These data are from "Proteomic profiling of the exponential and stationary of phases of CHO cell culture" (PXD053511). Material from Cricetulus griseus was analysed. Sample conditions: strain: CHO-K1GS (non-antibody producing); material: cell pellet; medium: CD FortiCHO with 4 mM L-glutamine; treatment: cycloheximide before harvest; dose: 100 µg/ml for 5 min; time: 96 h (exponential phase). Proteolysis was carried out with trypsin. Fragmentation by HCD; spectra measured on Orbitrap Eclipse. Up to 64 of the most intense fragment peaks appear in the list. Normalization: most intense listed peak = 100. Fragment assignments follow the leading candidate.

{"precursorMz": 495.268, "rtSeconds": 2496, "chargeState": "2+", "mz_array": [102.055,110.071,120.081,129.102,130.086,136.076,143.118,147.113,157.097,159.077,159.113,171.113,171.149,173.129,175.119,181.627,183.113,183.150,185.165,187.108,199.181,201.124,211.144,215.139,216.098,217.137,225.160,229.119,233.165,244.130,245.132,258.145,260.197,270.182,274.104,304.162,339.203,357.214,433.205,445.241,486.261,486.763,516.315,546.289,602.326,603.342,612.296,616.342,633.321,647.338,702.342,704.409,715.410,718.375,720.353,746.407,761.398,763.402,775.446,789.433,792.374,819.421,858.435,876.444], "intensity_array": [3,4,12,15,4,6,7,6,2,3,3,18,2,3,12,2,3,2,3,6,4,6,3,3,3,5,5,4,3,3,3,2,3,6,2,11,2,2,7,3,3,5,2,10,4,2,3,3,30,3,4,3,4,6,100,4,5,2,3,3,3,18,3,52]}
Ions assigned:
175.119: y1+ +R
304.162: y2+ +E
433.205: y3+ +E
546.289: y4+ +L
633.321: y5+ +S
720.353: y6+ +S
819.421: y7+ +V
876.444: y8+ +G
171.113: b2+ +LG
270.182: b3+ +V
357.214: b4+ +S
702.342: y6-H2O+
858.435: y8-H2O+
339.203: b4-H2O+
143.118: a2+
486.261: parent-H2O++
129.102: int(GV-CO)
157.097: int(GV)
159.113: int(VS-CO)
173.129: int(SL-CO)
183.113: int(SL-H2O)
187.108: int(VS)
201.124: int(SL)
244.130: int(GVS)
102.055: imm. E
Ranking: {"LGVSSLEER": 0.99}
Modified residues: none
Chemical formula: C41H72N12O16
Share of listed intensity explained: 70%
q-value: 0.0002
Residues the ladder does not order: none